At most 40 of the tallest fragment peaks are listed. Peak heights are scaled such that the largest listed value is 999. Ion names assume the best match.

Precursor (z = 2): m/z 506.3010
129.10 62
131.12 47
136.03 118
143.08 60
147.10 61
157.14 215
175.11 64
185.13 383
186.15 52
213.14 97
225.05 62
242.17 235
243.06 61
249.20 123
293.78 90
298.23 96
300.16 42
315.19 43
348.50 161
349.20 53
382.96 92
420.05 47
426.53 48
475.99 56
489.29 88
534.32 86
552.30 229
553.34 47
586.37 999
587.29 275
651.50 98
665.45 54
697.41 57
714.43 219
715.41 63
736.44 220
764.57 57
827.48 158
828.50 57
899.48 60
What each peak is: y1 (175.11) | y5 (489.29) | y6 (586.37) | y6^2 (293.78) | y7 (714.43) | y8 (827.48) | b2 (185.13) | b3 (298.23) | y7-17 (697.41) | a2 or y1-18 (157.14) | y6 iso1 (587.29) | y7 iso1 (715.41) | y8 iso1 (828.50)
Sequence: AIIQPGGSIR [0.95]
Molecular formula: C44H78N14O13 | Calculated mass: 1010.5873 Da | Mass error: +0.2 ppm | Matched intensity: 54% | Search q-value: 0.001 | Neutral mass: 1010.587 Da

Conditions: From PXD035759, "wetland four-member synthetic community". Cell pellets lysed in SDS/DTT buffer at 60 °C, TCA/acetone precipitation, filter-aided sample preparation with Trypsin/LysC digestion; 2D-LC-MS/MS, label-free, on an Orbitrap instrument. Sample conditions: organism: Ruminiclostridium cellulolyticum + Desulfovibrio vulgaris + Methanospirillum hungatei + Methanosaeta concilii; strain: H10 + Hildenborough + JF-1 + GP6; material: cells (quad-culture cell pellet); medium: modified VM medium with 10 g/L cellulose. Proteolytic enzyme: trypsin. Fragment spectra were generated by HCD and measured on LTQ Orbitrap Elite. Fragments were measured at unit resolution, so match them within 0.5 m/z.